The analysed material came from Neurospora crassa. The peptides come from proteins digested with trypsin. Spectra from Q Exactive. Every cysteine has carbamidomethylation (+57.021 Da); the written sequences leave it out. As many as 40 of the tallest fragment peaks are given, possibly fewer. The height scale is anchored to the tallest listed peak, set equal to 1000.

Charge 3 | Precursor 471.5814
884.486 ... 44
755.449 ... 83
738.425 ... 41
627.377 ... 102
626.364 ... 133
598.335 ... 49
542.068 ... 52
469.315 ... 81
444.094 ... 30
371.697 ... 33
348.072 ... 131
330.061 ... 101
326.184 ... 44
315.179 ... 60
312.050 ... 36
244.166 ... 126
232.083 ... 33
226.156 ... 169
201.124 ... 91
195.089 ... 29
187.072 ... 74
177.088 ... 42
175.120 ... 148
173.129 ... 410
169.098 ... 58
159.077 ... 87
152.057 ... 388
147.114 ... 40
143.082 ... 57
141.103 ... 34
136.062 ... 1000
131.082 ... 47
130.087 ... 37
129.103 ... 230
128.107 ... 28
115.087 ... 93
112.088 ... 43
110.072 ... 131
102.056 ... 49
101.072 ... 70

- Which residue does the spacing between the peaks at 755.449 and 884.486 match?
  The gap amounts to 129.037; the matching residue is glutamate (E) at residue mass 129.043.

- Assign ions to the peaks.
  a2 173.129 | y1-H2O 129.103 | y2-H2O 226.156 | y2 244.166 | b2 201.124 | y8 755.449 | y4 469.315 | immonium E 102.056 | y9 884.486 | y1 147.114 | y1-NH3 130.087

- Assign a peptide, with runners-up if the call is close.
  TVAAGEEGASAPKPK [0.99]

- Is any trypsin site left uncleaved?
  None were missed.

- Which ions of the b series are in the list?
  b2.

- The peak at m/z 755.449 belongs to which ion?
  The peak at m/z 755.449 is assigned to y8, which represents the last 8 residues (GASAPKPK), charge 1+.

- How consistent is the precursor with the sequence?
  Taking 471.5842 as the calculated m/z, the error equals -5.9 ppm.